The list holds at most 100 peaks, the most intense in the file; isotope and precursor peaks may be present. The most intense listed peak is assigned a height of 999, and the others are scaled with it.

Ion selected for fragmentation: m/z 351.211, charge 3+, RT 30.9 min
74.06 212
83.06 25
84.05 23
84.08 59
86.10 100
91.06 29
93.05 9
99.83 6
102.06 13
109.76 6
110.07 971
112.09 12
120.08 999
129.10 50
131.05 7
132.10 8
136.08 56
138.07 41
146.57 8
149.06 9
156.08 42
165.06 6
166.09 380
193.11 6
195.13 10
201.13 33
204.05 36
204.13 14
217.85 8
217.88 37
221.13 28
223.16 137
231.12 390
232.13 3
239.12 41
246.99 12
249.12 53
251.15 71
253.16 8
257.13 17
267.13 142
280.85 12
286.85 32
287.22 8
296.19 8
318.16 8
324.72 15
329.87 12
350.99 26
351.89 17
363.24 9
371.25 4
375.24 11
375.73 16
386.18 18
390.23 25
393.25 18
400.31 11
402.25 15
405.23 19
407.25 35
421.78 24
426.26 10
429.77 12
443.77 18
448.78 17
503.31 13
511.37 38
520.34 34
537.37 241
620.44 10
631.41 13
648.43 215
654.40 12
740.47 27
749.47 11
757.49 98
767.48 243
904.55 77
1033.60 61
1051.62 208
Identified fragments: 166.09 = y1 +F, 267.13 = y2 +T, 251.15 = b2 +HI, 407.25 = b3 +R, 204.13 = b3++, 520.34 = b4 +I, 648.43 = b5 +K, 324.72 = b5++, 393.25 = b6++ +H, 443.77 = b7++ +T, 249.12 = y2-H2O, 386.18 = y3-H2O, 448.78 = y7-H2O++, 390.23 = b3-NH3, 195.13 = b3-H2O++, 503.31 = b4-NH3, 631.41 = b5-NH3, 767.48 = b6-H2O, 223.16 = a2, 620.44 = a5, 1051.62 = parent, 239.12 = int(HT), 511.37 = int(IRIK), 74.06 = imm. T, 84.08 = imm. K-NH3, 86.10 = imm. L/I, 110.07 = imm. H, 112.09 = imm. R-NH3, 120.08 = imm. F
Likeliest peptide: HIRIKHTF, 0.99
Theoretical neutral mass: 1050.6087 Da; Share of listed intensity explained: 71%; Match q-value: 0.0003; From protein: Zinc finger protein 64 (ZFP64, Q9NTW7); Protein positions: 460-467; Species: Homo sapiens; Neutral mass: 1050.611 Da

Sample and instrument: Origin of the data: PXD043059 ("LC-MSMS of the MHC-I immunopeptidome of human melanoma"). The sample material stems from Homo sapiens. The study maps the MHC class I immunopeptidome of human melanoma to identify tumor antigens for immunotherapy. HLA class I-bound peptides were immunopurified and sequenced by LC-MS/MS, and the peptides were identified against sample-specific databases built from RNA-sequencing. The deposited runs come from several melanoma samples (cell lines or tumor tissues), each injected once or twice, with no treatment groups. Recorded for this sample: extract: MHC class I immunoprecipitated peptides. Keep in mind that nobody digested this sample with a protease before measuring it. Mass spectrometer used: orbitrap.